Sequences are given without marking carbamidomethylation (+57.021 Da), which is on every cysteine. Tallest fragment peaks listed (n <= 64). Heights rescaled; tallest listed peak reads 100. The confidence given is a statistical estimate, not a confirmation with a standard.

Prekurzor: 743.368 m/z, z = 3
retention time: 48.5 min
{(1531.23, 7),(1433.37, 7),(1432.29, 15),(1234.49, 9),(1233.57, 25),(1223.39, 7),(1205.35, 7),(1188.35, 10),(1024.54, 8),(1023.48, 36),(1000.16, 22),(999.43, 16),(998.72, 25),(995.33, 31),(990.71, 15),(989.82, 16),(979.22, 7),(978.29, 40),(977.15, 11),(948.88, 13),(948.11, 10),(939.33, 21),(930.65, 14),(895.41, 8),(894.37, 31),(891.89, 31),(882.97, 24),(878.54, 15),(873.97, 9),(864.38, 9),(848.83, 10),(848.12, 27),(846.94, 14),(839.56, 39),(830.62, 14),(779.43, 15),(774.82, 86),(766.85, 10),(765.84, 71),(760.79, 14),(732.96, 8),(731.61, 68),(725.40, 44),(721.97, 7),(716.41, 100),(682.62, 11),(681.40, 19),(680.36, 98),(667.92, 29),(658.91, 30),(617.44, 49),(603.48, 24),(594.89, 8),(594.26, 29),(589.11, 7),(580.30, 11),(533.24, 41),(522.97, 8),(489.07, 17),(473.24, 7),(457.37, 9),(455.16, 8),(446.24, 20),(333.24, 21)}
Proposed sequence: QTDKPFM[Oxidation]MPIEDVFSITGR (prob. 80%); QTDKPFMM[Oxidation]PIEDVFSITGR (prob. 15%)
Protein match: Elongation factor Tu (tuf, A0A2T5IP87) | Observed mass: 2227.082 Da
Fragment matches for the first candidate:
333.24  y3
446.24  y4
533.24  y5
680.36  y6
779.43  y7
894.37  y8
1023.48  y9
1233.57  y11
617.44  y11^2
878.54  y15^2
1000.16  y17^2
473.24  b4
864.38  b7
995.33  b8
1205.35  b10
603.48  b10^2
667.92  b11^2
725.40  b12^2
774.82  b13^2
848.83  b14^2
891.89  b15^2
948.88  b16^2
998.72  b17^2
455.16  b4-18
594.26  b10-18^2
658.91  b11-18^2
716.41  b12-18^2
765.84  b13-18^2
839.56  b14-18^2
882.97  b15-18^2
681.40  y6 M+1
895.41  y8 M+1
1024.54  y9 M+1
1234.49  y11 M+1

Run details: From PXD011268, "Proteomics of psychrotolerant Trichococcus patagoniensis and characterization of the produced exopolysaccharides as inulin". The biological source of the sample is Trichococcus patagoniensis. The sample: strain: DSM 18806T; material: cells; treatment: growth at 30 °C; extract: French press lysate, in-gel tryptic digest; fraction: gel slice b. The peptides come from proteins digested with trypsin. How were the spectra acquired? On LTQ Orbitrap, using CID. Expect fragment mass errors of up to 0.5 m/z.